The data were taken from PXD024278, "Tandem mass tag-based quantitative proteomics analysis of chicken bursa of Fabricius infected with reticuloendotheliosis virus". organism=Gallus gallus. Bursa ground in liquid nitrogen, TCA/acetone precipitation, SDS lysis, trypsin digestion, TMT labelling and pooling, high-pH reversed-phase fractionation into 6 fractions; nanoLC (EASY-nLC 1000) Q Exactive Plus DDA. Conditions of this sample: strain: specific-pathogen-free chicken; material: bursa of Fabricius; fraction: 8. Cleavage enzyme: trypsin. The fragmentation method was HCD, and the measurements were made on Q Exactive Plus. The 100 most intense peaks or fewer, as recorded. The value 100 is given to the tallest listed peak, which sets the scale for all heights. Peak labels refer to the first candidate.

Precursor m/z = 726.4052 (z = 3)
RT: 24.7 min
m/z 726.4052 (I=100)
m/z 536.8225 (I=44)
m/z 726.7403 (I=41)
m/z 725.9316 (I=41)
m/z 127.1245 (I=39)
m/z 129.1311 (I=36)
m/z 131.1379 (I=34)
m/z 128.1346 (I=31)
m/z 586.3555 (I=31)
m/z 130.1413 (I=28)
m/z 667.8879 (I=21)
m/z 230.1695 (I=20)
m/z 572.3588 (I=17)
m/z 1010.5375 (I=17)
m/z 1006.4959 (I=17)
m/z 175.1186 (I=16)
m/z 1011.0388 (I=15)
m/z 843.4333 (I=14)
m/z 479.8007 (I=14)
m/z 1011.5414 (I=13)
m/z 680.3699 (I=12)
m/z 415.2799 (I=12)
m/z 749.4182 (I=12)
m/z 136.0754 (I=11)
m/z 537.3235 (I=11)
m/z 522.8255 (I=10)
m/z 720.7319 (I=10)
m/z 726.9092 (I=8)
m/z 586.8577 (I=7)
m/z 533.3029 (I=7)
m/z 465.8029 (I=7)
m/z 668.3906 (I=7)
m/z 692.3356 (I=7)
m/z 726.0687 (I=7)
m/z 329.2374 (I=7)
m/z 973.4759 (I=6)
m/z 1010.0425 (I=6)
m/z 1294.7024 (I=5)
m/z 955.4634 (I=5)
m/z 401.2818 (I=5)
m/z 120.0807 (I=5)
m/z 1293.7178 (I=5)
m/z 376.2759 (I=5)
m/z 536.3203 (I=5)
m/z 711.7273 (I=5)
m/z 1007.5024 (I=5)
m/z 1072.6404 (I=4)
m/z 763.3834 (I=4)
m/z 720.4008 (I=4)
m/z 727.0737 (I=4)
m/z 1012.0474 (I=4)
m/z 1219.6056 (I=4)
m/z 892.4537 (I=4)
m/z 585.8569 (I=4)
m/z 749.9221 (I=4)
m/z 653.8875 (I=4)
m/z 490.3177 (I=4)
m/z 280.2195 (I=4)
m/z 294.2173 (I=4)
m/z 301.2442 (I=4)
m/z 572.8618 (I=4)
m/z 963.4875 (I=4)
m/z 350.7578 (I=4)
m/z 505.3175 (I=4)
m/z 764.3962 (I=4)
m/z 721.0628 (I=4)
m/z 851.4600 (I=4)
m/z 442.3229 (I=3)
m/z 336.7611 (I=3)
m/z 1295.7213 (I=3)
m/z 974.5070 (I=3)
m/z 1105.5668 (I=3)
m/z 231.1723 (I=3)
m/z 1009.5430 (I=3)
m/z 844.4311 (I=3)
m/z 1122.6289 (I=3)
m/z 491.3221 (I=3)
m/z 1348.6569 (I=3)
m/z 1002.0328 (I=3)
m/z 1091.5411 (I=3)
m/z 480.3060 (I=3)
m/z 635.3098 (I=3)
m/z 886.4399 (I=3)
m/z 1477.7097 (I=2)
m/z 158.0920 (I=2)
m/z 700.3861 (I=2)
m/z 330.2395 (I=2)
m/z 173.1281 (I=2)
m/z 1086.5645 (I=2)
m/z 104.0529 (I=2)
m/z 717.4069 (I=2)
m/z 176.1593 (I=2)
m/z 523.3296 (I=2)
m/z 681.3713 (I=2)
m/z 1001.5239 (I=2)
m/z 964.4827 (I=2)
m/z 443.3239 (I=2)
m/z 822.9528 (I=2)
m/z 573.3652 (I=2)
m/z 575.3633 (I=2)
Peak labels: 120.0807 [F immonium], 127.1245 [tag reporter], 128.1346 [tag reporter], 129.1311 [tag reporter], 130.1413 [tag reporter], 131.1379 [tag reporter], 136.0754 [Y immonium], 158.0920 [y1-17], 175.1186 [y1], 230.1695 [whole tag], 231.1723 [whole tag M+1], 294.2173 [b1^2], 350.7578 [b2^2], 415.2799 [b3^2], 479.8007 [b4^2], 480.3060 [b4^2 M+1], 533.3029 [y5], 536.8225 [b5^2], 537.3235 [b5^2 M+1], 586.3555 [b6^2], 586.8577 [b6^2 M+1], 667.8879 [b7^2], 668.3906 [b7^2 M+1], 680.3699 [y6], 681.3713 [y6 M+1], 720.4008 [precursor-18^3], 720.7319 [precursor-17^3], 721.0628 [precursor-17^3 M+1], 726.4052 [precursor^3], 726.7403 [precursor^3 M+1], 727.0737 [precursor^3 M+2], 749.4182 [b8^2], 749.9221 [b8^2 M+1], 822.9528 [b9^2], 843.4333 [y7], 844.4311 [y7 M+1], 851.4600 [b10^2], 1006.4959 [y8], 1007.5024 [y8 M+1], 1072.6404 [b5], 1105.5668 [y9], 1219.6056 [y10], 1348.6569 [y11]
Best hit: [TMT6plex]-K[TMT6plex]LEENVYYFGTTVR, 0.99
Mods: a TMT 6/10/11-plex tag on the N-terminus and a TMT 6/10/11-plex tag on K1 | Chemical formula: C95[13C]8H159N21[15N]2O28 | Share of listed intensity explained: 68% | Observed mass: 2176.194 Da | Order not shown by the fragments: T11-V13
Apparently also in the isolation window: [TMT6plex]-LQDNADSIQASLGPYAER, charge 3, m/z 726.37; its peaks: 635.3098 [y5], 692.3356 [y6], 700.3861 [b4], 886.4399 [b6], 892.4537 [y8], 963.4875 [y9], 973.4759 [b7], 1086.5645 [b8], 1091.5411 [y10]